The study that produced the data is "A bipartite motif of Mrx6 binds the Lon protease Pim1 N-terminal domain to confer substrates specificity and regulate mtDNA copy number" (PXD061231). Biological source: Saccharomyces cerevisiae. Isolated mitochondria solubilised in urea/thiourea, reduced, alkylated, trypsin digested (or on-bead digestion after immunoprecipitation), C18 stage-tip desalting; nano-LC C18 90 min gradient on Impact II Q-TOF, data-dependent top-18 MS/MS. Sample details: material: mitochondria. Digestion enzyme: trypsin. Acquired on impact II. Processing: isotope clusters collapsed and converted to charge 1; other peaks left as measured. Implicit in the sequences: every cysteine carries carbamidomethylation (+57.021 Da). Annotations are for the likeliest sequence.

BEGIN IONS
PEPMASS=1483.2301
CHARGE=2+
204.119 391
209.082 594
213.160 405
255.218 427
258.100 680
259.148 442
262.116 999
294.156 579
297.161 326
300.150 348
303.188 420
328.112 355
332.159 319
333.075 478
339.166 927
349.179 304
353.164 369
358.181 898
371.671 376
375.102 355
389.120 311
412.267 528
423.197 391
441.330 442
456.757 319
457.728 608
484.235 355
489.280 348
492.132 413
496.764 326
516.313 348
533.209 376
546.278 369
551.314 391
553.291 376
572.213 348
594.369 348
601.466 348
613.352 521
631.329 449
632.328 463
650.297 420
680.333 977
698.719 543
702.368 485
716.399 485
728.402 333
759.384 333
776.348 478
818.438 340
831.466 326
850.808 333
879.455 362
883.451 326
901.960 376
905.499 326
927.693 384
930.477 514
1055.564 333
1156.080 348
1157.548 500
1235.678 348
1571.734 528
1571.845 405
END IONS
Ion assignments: b2 = 262.116, b3-NH3 = 358.181, y6 = 631.329, b6 = 716.399, y8 = 879.455, b8 = 930.477, y14 = 1571.734
Proposed peptide: FNILLDDVSITYMTFSPEFTNAVEAK [0.60]; anything else [0.40]
Precursor neutral mass: 2964.446 Da